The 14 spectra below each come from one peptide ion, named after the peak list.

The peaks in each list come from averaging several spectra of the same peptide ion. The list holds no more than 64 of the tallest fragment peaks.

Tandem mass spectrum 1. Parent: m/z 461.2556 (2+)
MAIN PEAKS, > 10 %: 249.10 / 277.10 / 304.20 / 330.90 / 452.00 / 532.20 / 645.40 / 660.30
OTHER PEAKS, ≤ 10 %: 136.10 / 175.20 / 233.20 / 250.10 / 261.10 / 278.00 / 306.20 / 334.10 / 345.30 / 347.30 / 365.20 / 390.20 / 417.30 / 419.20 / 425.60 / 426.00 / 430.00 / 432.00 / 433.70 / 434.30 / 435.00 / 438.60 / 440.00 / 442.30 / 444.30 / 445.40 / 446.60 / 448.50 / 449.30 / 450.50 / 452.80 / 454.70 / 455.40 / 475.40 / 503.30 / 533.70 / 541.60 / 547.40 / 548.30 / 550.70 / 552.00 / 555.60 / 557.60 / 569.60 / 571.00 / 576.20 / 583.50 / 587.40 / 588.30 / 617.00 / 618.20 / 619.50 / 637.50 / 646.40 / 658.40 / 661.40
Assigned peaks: 304.20 is y_2, 419.20 is y_3, 532.20 is y_4, 645.40 is y_5, 277.10 is b_2, 390.20 is b_3, 503.30 is b_4, 249.10 is a_2, 452.00 is precursor-H2O++, 646.40 is y_5 isotope
Top candidate: YILLDER
Confidence: 95%
Alternatives: none
PTMs: none
Bonds covered: 4 of 6

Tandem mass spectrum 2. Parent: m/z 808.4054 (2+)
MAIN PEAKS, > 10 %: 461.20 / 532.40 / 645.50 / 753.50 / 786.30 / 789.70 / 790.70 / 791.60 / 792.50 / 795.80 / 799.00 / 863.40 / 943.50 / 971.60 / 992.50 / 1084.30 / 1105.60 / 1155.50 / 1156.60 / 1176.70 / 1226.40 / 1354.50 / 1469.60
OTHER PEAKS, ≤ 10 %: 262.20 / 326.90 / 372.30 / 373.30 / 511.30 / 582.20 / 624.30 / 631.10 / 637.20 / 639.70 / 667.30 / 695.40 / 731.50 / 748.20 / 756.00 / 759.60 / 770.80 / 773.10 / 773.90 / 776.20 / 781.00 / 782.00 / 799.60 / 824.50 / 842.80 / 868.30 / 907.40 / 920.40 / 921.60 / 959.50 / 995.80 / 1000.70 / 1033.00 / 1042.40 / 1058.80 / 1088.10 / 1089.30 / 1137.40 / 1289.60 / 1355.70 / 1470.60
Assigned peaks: 262.20 is y_2, 461.20 is y_4, 532.40 is y_5, 863.40 is y_8, 992.50 is y_9, 1105.60 is y_10, 1176.70 is y_11, 1289.60 is y_12, 511.30 is b_4, 624.30 is b_5, 753.50 is b_6, 824.50 is b_7, 971.60 is b_8, 1155.50 is b_10, 1226.40 is b_11, 1354.50 is b_12, 1469.60 is b_13, 372.30 is y_3-H2O, 373.30 is y_3-NH3, 943.50 is a_8, 645.50 is y_6 or y_12++, 799.60 is precursor-H2O++, 1156.60 is b_10 isotope, 1355.70 is b_12 isotope, 1470.60 is b_13 isotope
Top candidate: YYLALEAM[Oxidation]IAAQDK
Confidence: 99%
Alternatives: none
PTMs: oxidation on M8
Bonds covered: 12 of 13

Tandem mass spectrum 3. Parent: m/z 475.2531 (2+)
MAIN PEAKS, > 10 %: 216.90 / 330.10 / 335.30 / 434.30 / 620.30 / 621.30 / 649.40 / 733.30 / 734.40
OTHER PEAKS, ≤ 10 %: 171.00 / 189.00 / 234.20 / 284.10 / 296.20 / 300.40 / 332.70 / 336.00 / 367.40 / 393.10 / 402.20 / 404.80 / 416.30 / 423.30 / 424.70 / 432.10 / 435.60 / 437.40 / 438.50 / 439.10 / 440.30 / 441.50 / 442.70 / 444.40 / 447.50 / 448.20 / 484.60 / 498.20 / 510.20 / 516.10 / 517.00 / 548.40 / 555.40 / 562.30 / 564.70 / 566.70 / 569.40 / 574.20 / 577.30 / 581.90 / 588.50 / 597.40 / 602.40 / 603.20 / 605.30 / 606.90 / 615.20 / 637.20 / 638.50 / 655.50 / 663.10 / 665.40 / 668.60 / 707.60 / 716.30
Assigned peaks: 234.20 is y_2, 335.30 is y_3, 434.30 is y_4, 620.30 is y_5, 733.30 is y_6, 367.40 is y_6++, 216.90 is b_2, 330.10 is b_3, 516.10 is b_4, 615.20 is b_5, 498.20 is b_4-H2O, 189.00 is a_2, 517.00 is b_4 isotope, 621.30 is y_5 isotope, 734.40 is y_6 isotope
Top candidate: TDIWVTSK
Confidence: 99%
Alternatives: none
PTMs: none
Bonds covered: 5 of 7

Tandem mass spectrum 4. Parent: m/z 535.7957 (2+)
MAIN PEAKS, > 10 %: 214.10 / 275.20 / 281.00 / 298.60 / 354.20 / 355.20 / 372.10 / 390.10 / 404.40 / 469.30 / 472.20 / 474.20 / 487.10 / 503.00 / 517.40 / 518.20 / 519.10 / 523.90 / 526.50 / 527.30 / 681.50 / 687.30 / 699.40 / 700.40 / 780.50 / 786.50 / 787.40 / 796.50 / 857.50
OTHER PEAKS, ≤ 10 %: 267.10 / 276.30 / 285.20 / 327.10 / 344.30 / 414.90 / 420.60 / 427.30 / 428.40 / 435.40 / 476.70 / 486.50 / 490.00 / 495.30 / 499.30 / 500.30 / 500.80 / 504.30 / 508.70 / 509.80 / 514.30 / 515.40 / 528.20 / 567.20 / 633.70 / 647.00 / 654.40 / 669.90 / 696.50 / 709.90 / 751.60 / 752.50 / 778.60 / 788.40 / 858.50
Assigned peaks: 275.20 is y_2, 390.10 is y_3, 699.40 is y_6, 786.50 is y_7, 857.50 is y_8, 214.10 is b_2, 285.20 is b_3, 372.10 is b_4, 469.30 is b_5, 681.50 is b_7, 796.50 is b_8, 267.10 is b_3-H2O, 354.20 is b_4-H2O, 355.20 is b_4-NH3, 344.30 is a_4, 526.50 is precursor-H2O++, 700.40 is y_6 isotope, 787.40 is y_7 isotope, 858.50 is y_8 isotope
Top candidate: VNASPVLDQK
Confidence: 99%
Alternatives: none
PTMs: none
Bonds covered: 6 of 9

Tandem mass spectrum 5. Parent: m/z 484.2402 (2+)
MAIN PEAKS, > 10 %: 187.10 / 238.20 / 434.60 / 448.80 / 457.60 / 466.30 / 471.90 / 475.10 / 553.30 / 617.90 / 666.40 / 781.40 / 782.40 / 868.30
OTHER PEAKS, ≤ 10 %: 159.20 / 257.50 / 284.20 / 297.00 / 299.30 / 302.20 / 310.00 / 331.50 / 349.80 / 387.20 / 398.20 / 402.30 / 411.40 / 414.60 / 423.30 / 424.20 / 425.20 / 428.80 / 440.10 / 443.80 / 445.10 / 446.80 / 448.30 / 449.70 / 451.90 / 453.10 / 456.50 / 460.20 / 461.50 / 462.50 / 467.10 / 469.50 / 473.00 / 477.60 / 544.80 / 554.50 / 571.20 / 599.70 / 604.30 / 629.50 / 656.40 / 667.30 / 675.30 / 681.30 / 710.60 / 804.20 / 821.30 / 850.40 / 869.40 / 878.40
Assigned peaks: 424.20 is y_3, 553.30 is y_4, 666.40 is y_5, 781.40 is y_6, 868.30 is y_7, 187.10 is b_2, 302.20 is b_3, 821.30 is b_7, 850.40 is y_7-H2O, 284.20 is b_3-H2O, 159.20 is a_2, 387.20 is a_4, 475.10 is precursor-H2O++, 667.30 is y_5 isotope, 782.40 is y_6 isotope, 869.40 is y_7 isotope
Top candidate: VSDLENYK
Confidence: 99%
Alternatives: none
PTMs: none
Bonds covered: 6 of 7

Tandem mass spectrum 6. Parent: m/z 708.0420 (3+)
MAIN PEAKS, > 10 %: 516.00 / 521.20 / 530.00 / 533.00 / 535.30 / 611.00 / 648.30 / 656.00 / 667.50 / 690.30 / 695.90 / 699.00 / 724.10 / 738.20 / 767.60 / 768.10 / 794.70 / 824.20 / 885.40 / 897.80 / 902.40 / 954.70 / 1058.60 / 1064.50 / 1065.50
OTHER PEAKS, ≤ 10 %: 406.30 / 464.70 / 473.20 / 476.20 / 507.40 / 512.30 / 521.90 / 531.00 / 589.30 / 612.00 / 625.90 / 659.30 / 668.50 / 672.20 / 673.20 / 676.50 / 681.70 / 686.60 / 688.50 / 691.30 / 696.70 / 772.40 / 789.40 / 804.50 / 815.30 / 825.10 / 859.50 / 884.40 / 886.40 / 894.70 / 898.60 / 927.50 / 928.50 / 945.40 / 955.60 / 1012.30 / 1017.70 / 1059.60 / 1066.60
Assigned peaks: 406.30 is y_3, 535.30 is y_4, 648.30 is y_5, 804.50 is y_7, 1064.50 is y_9, 533.00 is y_9++, 611.00 is y_10++, 667.50 is y_11++, 724.10 is y_12++, 767.60 is y_13++, 824.20 is y_14++, 897.80 is y_15++, 954.70 is y_16++, 476.20 is b_4, 589.30 is b_5, 789.40 is b_7, 902.40 is b_8, 1058.60 is b_9, 530.00 is b_9++, 688.50 is b_12++, 738.20 is b_13++, 794.70 is b_14++, 894.70 is b_16++, 659.30 is b_6-NH3, 772.40 is b_7-NH3, 884.40 is b_8-H2O, 885.40 is b_8-NH3 or b_16-H2O++, 1059.60 is b_9 isotope, 1065.50 is y_9 isotope
Top candidate: VDNFLSLLRPYGVLEAC[Carbamidomethyl]R
Confidence: 99%
Alternatives: none
PTMs: carbamidomethylation on C17
Bonds covered: 14 of 17

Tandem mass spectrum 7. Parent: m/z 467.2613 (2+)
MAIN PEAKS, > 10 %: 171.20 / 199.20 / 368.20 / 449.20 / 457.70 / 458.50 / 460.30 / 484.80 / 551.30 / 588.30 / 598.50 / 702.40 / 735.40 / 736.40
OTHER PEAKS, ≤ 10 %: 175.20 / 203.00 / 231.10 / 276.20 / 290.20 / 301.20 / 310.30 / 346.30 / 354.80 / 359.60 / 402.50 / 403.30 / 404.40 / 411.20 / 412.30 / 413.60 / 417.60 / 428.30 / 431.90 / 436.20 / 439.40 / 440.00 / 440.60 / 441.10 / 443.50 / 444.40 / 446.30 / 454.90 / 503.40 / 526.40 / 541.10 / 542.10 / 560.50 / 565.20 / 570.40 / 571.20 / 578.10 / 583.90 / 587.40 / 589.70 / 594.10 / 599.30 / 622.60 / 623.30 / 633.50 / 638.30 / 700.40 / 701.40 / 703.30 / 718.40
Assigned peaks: 175.20 is y_1, 290.20 is y_2, 403.30 is y_3, 460.30 is y_4, 588.30 is y_5, 735.40 is y_6, 368.20 is y_6++, 199.20 is b_2, 346.30 is b_3, 570.40 is y_5-H2O, 718.40 is y_6-NH3, 171.20 is a_2, 736.40 is y_6 isotope
Top candidate: VVFQGLDR
Confidence: 99%
Alternatives: none
PTMs: none
Bonds covered: 6 of 7

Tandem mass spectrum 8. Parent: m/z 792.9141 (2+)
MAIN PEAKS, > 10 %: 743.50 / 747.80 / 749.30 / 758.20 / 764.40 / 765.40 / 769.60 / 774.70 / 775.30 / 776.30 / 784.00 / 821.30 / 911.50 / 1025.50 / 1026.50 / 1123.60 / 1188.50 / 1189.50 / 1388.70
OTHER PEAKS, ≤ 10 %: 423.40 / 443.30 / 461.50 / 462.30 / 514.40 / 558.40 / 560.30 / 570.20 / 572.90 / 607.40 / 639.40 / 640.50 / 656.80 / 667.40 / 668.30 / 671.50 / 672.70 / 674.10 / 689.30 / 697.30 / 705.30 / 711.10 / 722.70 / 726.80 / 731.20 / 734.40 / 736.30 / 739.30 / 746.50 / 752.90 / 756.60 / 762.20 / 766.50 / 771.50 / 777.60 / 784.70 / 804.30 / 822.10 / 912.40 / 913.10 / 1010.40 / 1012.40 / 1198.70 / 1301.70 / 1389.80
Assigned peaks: 423.40 is y_3, 570.20 is y_4, 667.40 is y_5, 764.40 is y_6, 911.50 is y_7, 1025.50 is y_8, 1188.50 is y_9, 1301.70 is y_10, 1388.70 is y_11, 743.50 is y_12++, 560.30 is b_5, 674.10 is b_6, 821.30 is b_7, 746.50 is y_6-H2O, 804.30 is b_7-NH3, 784.00 is precursor-H2O++, 784.70 is precursor-NH3++, 765.40 is y_6 isotope, 912.40 is y_7 isotope, 1026.50 is y_8 isotope, 1189.50 is y_9 isotope, 1389.80 is y_11 isotope
Top candidate: VPSIYNFPPFFTR
Confidence: 99%
Alternatives: none
PTMs: none
Bonds covered: 10 of 12

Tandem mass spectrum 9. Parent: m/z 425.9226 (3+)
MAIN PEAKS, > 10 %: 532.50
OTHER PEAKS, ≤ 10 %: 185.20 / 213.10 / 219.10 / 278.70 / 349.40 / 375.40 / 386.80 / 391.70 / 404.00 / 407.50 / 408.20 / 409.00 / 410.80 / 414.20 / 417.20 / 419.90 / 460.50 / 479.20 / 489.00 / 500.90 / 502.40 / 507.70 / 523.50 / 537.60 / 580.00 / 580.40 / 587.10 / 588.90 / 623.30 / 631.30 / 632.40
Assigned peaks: 404.00 is y_8++, 489.00 is y_10++, 532.50 is y_11++, 588.90 is y_12++, 213.10 is b_2, 185.20 is a_2
Top candidate: VISGIGGPHIGLR
Confidence: 99%
Alternatives: none
PTMs: none
Bonds covered: 4 of 12

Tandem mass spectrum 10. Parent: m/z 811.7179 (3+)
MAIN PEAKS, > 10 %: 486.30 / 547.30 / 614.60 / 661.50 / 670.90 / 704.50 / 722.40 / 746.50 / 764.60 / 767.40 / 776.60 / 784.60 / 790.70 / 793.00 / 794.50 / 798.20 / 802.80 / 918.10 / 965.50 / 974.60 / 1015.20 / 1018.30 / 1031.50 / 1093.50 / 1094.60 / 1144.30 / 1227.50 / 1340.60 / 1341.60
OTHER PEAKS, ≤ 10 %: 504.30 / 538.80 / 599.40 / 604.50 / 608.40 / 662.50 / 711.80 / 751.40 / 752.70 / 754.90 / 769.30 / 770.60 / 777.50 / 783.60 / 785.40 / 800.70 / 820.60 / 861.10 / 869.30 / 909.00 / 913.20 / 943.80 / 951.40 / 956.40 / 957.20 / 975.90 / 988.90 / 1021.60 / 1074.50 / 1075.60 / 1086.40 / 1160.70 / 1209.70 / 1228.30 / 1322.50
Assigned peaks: 486.30 is y_4, 599.40 is y_5, 746.50 is y_6, 1093.50 is y_9, 547.30 is y_9++, 913.20 is y_16++, 956.40 is y_17++, 1227.50 is b_12, 614.60 is b_12++, 1340.60 is b_13, 670.90 is b_13++, 918.10 is b_17++, 974.60 is b_18++, 1031.50 is b_19++, 1144.30 is b_21++, 1075.60 is y_9-H2O, 504.30 is b_5-H2O, 909.00 is b_17-H2O++, 965.50 is b_18-H2O++, 1094.60 is y_9 isotope, 1228.30 is b_12 isotope, 1341.60 is b_13 isotope
Top candidate: TAEGYSSNSC[Carbamidomethyl]LGIPSYFLNPQK
Confidence: 90%
Alternatives: none
PTMs: carbamidomethylation on C10
Bonds covered: 9 of 21

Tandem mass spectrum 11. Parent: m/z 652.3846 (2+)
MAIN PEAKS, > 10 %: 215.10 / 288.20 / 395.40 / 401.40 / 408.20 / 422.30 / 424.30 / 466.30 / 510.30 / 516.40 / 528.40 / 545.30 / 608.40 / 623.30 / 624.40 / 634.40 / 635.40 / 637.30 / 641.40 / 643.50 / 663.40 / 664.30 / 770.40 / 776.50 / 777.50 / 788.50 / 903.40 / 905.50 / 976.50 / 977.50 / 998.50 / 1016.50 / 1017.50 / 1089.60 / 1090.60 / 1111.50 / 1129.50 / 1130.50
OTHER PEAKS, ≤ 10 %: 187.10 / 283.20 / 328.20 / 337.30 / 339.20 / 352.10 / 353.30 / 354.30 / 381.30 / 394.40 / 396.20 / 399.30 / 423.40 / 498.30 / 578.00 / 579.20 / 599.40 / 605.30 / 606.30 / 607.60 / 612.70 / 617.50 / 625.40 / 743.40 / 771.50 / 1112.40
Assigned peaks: 288.20 is y_2, 401.40 is y_3, 516.40 is y_4, 663.40 is y_5, 776.50 is y_6, 905.50 is y_7, 976.50 is y_8, 1089.60 is y_9, 545.30 is y_9++, 215.10 is b_2, 328.20 is b_3, 399.30 is b_4, 528.40 is b_5, 641.40 is b_6, 788.50 is b_7, 903.40 is b_8, 1016.50 is b_9, 498.30 is y_4-H2O, 381.30 is b_4-H2O, 510.30 is b_5-H2O, 623.30 is b_6-H2O, 770.40 is b_7-H2O, 998.50 is b_9-H2O, 187.10 is a_2, 643.50 is precursor-H2O++, 624.40 is b_6-H2O isotope, 664.30 is y_5 isotope, 771.50 is b_7-H2O isotope, 777.50 is y_6 isotope, 977.50 is y_8 isotope, 1017.50 is b_9 isotope, 1090.60 is y_9 isotope
Top candidate: TIIAELFDLIR
Confidence: 99%
Alternatives: none
PTMs: none
Bonds covered: 8 of 10

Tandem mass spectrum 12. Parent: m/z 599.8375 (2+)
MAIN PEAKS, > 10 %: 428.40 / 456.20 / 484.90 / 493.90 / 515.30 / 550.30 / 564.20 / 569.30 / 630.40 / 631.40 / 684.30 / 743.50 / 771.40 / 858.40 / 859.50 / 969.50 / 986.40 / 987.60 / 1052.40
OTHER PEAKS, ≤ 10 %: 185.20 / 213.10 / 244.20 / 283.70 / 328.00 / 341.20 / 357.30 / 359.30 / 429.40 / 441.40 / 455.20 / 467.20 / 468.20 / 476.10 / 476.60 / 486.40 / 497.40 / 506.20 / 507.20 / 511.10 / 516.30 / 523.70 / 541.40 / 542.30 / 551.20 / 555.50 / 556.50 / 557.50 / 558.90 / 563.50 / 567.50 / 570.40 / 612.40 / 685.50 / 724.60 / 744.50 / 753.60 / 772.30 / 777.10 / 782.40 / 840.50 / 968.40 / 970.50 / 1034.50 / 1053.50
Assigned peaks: 428.40 is y_4, 515.30 is y_5, 630.40 is y_6, 743.50 is y_7, 858.40 is y_8, 986.40 is y_9, 493.90 is y_9++, 550.30 is y_10++, 213.10 is b_2, 341.20 is b_3, 456.20 is b_4, 569.30 is b_5, 684.30 is b_6, 771.40 is b_7, 1052.40 is b_10, 612.40 is y_6-H2O, 968.40 is y_9-H2O, 969.50 is y_9-NH3, 484.90 is y_9-H2O++, 1034.50 is b_10-H2O, 185.20 is a_2, 541.40 is y_10-H2O++ or a_5, 429.40 is y_4 isotope, 516.30 is y_5 isotope, 570.40 is b_5 isotope, 631.40 is y_6 isotope, 744.50 is y_7 isotope, 772.30 is b_7 isotope, 859.50 is y_8 isotope, 970.50 is y_9-NH3 isotope, 987.60 is y_9 isotope, 1053.50 is b_10 isotope
Top candidate: VLQDLDSPALK
Confidence: 99%
Alternatives: none
PTMs: none
Bonds covered: 8 of 10

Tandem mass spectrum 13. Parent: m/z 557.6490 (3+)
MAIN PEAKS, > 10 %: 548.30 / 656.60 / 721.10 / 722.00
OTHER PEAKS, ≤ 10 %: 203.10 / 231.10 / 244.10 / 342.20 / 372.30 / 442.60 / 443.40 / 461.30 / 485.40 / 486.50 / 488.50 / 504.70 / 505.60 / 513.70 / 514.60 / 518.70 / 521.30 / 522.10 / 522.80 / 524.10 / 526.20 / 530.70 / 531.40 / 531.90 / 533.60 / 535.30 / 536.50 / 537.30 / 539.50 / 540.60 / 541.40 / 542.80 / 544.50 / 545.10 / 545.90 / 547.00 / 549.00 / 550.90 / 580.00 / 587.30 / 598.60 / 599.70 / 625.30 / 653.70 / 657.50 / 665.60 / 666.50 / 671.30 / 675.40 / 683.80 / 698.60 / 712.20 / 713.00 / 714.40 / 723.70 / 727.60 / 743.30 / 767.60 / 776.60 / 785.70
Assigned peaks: 486.50 is y_9++, 542.80 is y_10++, 656.60 is y_12++, 721.10 is y_13++, 785.70 is y_14++, 231.10 is b_2, 203.10 is a_2
Top candidate: TEENLLSASQLLKPK
Confidence: 99%
Alternatives: none
PTMs: none
Bonds covered: 5 of 14

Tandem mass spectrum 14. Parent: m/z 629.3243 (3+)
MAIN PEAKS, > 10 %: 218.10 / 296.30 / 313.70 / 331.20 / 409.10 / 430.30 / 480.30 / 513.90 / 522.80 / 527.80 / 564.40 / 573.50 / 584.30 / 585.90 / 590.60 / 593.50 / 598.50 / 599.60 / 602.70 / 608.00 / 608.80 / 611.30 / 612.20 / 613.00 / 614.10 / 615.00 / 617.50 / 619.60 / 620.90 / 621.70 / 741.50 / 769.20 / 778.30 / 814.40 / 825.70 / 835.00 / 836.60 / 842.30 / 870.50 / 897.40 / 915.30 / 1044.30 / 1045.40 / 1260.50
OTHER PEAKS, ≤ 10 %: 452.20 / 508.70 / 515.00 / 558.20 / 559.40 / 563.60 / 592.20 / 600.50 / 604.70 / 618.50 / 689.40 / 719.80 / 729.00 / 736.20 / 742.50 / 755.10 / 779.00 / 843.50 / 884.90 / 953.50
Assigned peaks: 218.10 is y_2, 331.20 is y_3, 430.30 is y_4, 313.70 is y_6++, 741.50 is y_7, 842.30 is y_8, 814.40 is b_7, 915.30 is b_8, 1044.30 is b_9, 522.80 is b_9++, 573.50 is b_10++, 1260.50 is b_11, 729.00 is b_13++, 778.30 is b_14++, 835.00 is b_15++, 870.50 is b_16++, 897.40 is b_8-H2O, 513.90 is b_9-H2O++, 719.80 is b_13-H2O++, 564.40 is b_5 or b_10-H2O++, 742.50 is y_7 isotope, 1045.40 is b_9 isotope
Top candidate: VPYFGSYTETDPVVIAK
Confidence: 99%
Alternatives: none
PTMs: none
Bonds covered: 9 of 16

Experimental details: The sample comes from Schizosaccharomyces pombe. Precursor fragmentation: CID. Fragment tolerance: 0.5 m/z.